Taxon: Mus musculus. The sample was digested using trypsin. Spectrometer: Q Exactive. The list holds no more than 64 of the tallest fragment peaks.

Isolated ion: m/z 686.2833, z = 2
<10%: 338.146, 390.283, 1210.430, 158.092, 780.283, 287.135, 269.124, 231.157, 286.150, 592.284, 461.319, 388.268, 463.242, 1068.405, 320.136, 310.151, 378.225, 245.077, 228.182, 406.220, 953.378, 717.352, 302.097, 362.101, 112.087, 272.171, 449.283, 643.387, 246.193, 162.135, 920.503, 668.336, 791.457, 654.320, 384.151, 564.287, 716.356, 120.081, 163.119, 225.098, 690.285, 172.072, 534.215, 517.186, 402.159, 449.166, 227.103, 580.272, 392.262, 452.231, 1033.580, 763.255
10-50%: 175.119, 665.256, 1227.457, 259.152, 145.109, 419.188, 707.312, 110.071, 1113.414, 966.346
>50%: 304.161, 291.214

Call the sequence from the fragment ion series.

The precursor's neutral mass is 1370.552 Da, given m/z 686.2833 and charge 2+.

From a start of water plus a proton (19.018), the y ions read from the C-terminal end:
y1 175.119: +156.101 = R
y2 304.161: +129.042 = E
y3 419.188: +115.027 = D
y4 534.215: +115.027 = D
y5 665.256: +131.041 = M
y6 780.283: +115.027 = D
y? 966.346: +186.063 = possibly W, or A + D, or E + G
y? 1113.414: +147.068 = F
Step from the last y ion to MH+: 258.15 = N with the terminal +144.10

b ladder from the N-terminus, baseline proton = 1.007:
b1 259.152: +258.145 = N with the terminal +144.10
b2 406.220: +147.068 = F
b3 463.242: +57.022 = G
b4 592.284: +129.042 = E
b5 707.312: +115.028 = D
b7 953.378: +246.066 = possibly D + M
b8 1068.405: +115.027 = D
From the final b ion to the whole peptide (MH+ minus water): 285.14 = possibly E + R, or V + W

The matched peptide is [iTRAQ4plex]-NFGEDMDDER, calculated mass 1370.553 Da.

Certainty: very high
Annotated peaks: 175.119 is y1 | 304.161 is y2 | 419.188 is y3 | 534.215 is y4 | 665.256 is y5 | 780.283 is y6 | 966.346 is y8 | 1113.414 is y9 | 259.152 is b1 | 406.220 is b2 | 463.242 is b3 | 592.284 is b4 | 707.312 is b5 | 953.378 is b7 | 1068.405 is b8 | 158.092 is y1-17 | 286.150 is y2-18 | 287.135 is y2-17 | 402.159 is y3-17 | 517.186 is y4-17 | 763.255 is y6-17 | 690.285 is b5-17 | 231.157 is a1 | 378.225 is a2 | 564.287 is a4 | 245.077 is int ED | 302.097 is int GED | 362.101 is int DMD | 449.166 is int FGED | 112.087 is R-17 immonium | 120.081 is F immonium | 145.109 is cleaved tag